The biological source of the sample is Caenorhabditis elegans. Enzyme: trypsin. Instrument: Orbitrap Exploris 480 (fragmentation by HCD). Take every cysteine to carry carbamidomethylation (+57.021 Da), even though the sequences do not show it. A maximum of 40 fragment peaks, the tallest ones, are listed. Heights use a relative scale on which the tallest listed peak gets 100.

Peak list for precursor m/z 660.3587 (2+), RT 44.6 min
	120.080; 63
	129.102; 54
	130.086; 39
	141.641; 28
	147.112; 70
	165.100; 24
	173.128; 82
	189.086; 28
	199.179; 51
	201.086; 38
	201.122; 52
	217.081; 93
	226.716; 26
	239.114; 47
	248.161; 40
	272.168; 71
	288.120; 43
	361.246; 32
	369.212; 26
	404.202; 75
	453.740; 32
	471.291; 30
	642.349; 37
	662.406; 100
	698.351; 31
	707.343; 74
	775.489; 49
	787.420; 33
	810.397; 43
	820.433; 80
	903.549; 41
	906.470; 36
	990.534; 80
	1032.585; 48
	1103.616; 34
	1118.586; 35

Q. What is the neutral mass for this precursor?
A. Computed: 1318.703 Da. Method: (m/z − 1.00728) × 2.

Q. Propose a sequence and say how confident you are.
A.
#1 TDAEQITSILTK (99%)

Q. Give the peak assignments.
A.
y1-H2O: 129.102
y1-NH3: 130.086
y1: 147.112
a2: 189.086
b2: 217.081
y2: 248.161
b3: 288.120
y3: 361.246
y6: 662.406
y7: 775.489
y8: 903.549
y9: 1032.585
y10: 1103.616